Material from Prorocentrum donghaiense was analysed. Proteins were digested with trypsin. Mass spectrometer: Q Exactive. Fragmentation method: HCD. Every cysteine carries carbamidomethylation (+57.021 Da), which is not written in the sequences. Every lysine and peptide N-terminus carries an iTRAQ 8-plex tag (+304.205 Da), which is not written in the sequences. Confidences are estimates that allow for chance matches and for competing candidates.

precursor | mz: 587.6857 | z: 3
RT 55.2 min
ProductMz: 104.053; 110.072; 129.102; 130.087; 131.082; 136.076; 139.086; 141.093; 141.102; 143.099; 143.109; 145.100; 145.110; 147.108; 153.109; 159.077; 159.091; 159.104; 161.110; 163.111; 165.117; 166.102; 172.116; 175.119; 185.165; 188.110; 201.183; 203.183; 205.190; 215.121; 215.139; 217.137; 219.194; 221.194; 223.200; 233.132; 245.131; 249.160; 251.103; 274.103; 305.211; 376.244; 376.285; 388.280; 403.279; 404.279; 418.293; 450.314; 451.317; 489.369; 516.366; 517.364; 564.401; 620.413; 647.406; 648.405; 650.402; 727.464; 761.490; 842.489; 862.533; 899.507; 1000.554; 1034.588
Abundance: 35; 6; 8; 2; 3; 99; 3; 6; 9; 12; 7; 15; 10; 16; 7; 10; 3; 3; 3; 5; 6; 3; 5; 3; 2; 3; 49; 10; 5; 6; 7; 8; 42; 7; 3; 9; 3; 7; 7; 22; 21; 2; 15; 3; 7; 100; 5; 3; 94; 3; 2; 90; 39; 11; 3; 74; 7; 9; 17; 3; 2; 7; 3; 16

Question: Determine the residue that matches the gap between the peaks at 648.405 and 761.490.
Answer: Here the gap is 113.085, a match for leucine or isoleucine (L/I) with its residue mass of 113.084.

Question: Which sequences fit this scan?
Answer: VIMITGDYLK (very high, 99%)

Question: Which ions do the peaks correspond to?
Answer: 451.317 is y1+; 564.401 is y2+; 727.464 is y3+; 842.489 is y4+; 899.507 is y5+; 1000.554 is y6+; 404.279 is b1+; 517.364 is b2+; 648.405 is b3+; 761.490 is b4+; 862.533 is b5+; 1034.588 is b7+; 376.285 is a1+; 489.369 is a2+; 620.413 is a3+; 131.082 is internal-TG-CO; 159.077 is internal-TG; 215.139 is internal-IT; 217.137 is internal-IM-CO; 245.131 is internal-IM; 274.103 is internal-TGD; 104.053 is immonium M; 136.076 is immonium Y; 305.211 is tag ion

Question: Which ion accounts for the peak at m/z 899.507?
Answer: The signal at m/z 899.507 is annotated y5+: the last 5 residues (GDYLK), charge 1+.